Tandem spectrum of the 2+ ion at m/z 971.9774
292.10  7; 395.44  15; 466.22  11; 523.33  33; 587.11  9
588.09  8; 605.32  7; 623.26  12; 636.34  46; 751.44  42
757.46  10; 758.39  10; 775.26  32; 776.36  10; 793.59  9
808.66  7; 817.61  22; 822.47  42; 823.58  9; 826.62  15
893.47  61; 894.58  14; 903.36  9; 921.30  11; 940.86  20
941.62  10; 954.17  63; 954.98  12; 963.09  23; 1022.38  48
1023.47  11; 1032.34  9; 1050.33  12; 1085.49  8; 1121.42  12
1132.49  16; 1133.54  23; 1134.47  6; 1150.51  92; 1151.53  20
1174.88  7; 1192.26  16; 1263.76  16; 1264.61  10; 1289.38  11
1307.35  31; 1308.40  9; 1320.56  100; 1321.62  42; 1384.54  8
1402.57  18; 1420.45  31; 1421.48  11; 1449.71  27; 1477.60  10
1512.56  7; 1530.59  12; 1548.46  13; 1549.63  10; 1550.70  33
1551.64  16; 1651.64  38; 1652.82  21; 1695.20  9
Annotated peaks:
mz,ion
466.22,y4
523.33,y5 +G
636.34,y6 +L
751.44,y7 +D
822.47,y8 +A
893.47,y9 +A
1022.38,y10 +E
1150.51,y11 +Q
1263.76,y12 +I
1320.56,y13 +G
1449.71,y14 +E
1550.70,y15 +T
1651.64,y16 +T
826.62,y16 2+
292.10,b2 +YQ
623.26,b5 +TTE
921.30,b8 +GIQ
1050.33,b9 +E
1121.42,b10 +A
1192.26,b11 +A
1307.35,b12 +D
1420.45,b13 +L
1477.60,b14 +G
1548.46,b15 +A
1132.49,y11-H2O
1133.54,y11-NH3
605.32,b5-H2O
775.26,b7-H2O
903.36,b8-H2O
1032.34,b9-H2O
1289.38,b12-H2O
1402.57,b13-H2O
1530.59,b15-H2O
963.09,parent-H2O 2+
823.58,y8 iso1
894.58,y9 iso1
1023.47,y10 iso1
1134.47,y11-NH3 iso1
1151.53,y11 iso1
1264.61,y12 iso1
1308.40,b12 iso1
1321.62,y13 iso1
1421.48,b13 iso1
1549.63,b15 iso1
1551.64,y15 iso1
1652.82,y16 iso1
Peptide candidates:
1. YQTTEGIQEAADLGAFTK - 99%
Modifications: none | Molecular formula: C85H131N21O31 | Precursor error: +4.2 ppm | Bonds covered: 14 of 17 | Observed mass: 1941.940 Da | Order not shown by the fragments: Y1-Q2, F16-K18

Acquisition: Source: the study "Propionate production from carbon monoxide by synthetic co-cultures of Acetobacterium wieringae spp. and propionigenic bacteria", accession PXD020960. The study covers Acetobacterium wieringae and Anaerotignum neopropionicum DSM 3847. Sample details: strain: Acetobacterium wieringae strain JM + Anaerotignum neopropionicum DSM 3847; material: cell pellet; treatment: carbon monoxide with 20 mM acetate; medium: basal medium with 1 mM formate, 0.1 g/L yeast extract, 20 mM acetate, CO/N2/CO2 (50:30:20) headspace; time: day 4; extract: SDS lysate, in-gel trypsin digest; fraction: gel slice 2. The protease here was trypsin. Acquisition: CID on LTQ Orbitrap. Fragment m/z values are accurate only to about 0.5.